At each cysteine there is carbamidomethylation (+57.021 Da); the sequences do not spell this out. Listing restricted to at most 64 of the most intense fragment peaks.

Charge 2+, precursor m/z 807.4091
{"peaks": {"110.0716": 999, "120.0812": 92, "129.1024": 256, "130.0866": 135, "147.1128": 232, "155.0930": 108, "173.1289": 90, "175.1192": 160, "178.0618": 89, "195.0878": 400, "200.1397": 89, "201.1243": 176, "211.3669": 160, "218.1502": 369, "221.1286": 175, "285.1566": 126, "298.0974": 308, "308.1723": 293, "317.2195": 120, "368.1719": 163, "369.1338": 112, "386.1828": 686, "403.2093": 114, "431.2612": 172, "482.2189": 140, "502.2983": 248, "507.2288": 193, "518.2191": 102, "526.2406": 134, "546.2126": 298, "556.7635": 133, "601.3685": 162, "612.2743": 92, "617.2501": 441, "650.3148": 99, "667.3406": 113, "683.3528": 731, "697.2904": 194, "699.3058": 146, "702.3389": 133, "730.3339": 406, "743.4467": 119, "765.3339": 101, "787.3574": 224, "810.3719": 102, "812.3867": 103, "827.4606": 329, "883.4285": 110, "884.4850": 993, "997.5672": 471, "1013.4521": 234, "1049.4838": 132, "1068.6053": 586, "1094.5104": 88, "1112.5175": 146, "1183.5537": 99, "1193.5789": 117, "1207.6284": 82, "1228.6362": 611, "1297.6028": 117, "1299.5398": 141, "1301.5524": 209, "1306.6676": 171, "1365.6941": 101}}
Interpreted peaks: 110.0716 -> immonium H, 120.0812 -> immonium F, 129.1024 -> y1-H2O, 130.0866 -> y1-NH3, 147.1128 -> y1, 200.1397 -> y2-H2O, 201.1243 -> y2-NH3, 218.1502 -> y2, 221.1286 -> a2, 285.1566 -> int. VAN, 298.0974 -> int. HC, 317.2195 -> y3, 368.1719 -> b3-H2O, 369.1338 -> int. HCA, 386.1828 -> b3, 431.2612 -> y4, 482.2189 -> int. HCAL, 502.2983 -> y5, 507.2288 -> b9 2+, 518.2191 -> a4, 546.2126 -> b4, 556.7635 -> b10 2+, 601.3685 -> y6, 617.2501 -> b5, 683.3528 -> y13 2+, 702.3389 -> a6, 730.3339 -> b6, 787.3574 -> b7, 827.4606 -> y8, 884.4850 -> y9, 997.5672 -> y10, 1013.4521 -> b9, 1068.6053 -> y11, 1094.5104 -> b10-H2O, 1112.5175 -> b10, 1183.5537 -> b11, 1228.6362 -> y12, 1297.6028 -> b12, 1365.6941 -> y13
Best match: TFHCALGPEVANVAK (prob. 99%)
Elemental formula: C71H112N20O21S; Error: +0.3 ppm; Intensity explained: 76%; Backbone bonds with an ion: 12 of 14; Protein match: Polymeric immunoglobulin receptor (PIGR, P01833); Residues: 254-268; Species: Homo sapiens; Neutral mass: 1612.804 Da; Residues whose order the peaks leave open: T1-F2, P8-E9

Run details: This sample is of Homo sapiens origin. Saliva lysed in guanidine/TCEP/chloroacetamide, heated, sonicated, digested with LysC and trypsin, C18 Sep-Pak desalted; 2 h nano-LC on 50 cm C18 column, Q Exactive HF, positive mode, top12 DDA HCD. Recorded for this sample: material: stimulated saliva; extract: LysC and trypsin digest; method: nano-LC C18 reversed phase, Q Exactive HF, top12 DDA HCD. Method used for fragmentation: HCD.